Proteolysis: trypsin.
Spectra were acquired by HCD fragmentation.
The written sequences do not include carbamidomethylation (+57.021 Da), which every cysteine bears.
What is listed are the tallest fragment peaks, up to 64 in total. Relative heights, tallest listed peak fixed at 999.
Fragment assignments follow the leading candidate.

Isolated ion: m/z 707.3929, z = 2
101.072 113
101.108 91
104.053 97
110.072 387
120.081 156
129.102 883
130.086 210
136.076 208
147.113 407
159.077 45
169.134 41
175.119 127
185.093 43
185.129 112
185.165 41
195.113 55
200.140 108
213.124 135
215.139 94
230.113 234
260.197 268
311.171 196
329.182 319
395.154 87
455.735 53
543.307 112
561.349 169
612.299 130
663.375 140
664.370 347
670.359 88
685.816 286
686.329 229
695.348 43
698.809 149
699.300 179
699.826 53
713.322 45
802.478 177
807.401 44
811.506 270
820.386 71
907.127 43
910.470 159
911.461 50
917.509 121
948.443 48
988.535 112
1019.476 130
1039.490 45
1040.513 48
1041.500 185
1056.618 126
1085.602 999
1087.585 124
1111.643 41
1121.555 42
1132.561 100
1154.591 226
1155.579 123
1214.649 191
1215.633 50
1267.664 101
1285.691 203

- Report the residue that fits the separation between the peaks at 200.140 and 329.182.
  Subtraction gives 129.042, which matches the residue mass of glutamate (E) (129.043).

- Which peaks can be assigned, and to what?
  101.072 (imm Q) | 101.108 (a1+) | 104.053 (imm M) | 129.102 (y1-H2O+) | 130.086 (y1-NH3+) | 147.113 (y1+) | 200.140 (b2+) | 260.197 (y2+) | 311.171 (b3-H2O+) | 329.182 (b3+) | 455.735 (b9++) | 543.307 (y10++) | 561.349 (y5+) | 612.299 (b6+) | 802.478 (y7+) | 910.470 (b9+) | 917.509 (y8+) | 988.535 (y9+) | 1041.500 (b10+) | 1085.602 (y10+) | 1154.591 (b11+) | 1214.649 (y11+) | 1267.664 (b12+) | 1285.691 (y12+)

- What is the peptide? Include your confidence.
  KAEPADLQGMLLK
Est. probability: 99%

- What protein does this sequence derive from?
  Zinc finger protein 423 (ZNF423, Q2M1K9), residues 852 to 864.

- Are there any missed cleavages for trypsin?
  Cleavage was missed after K1, for a total of 1.

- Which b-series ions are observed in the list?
  b2, b3, b6, b9, b10, b11 and b12.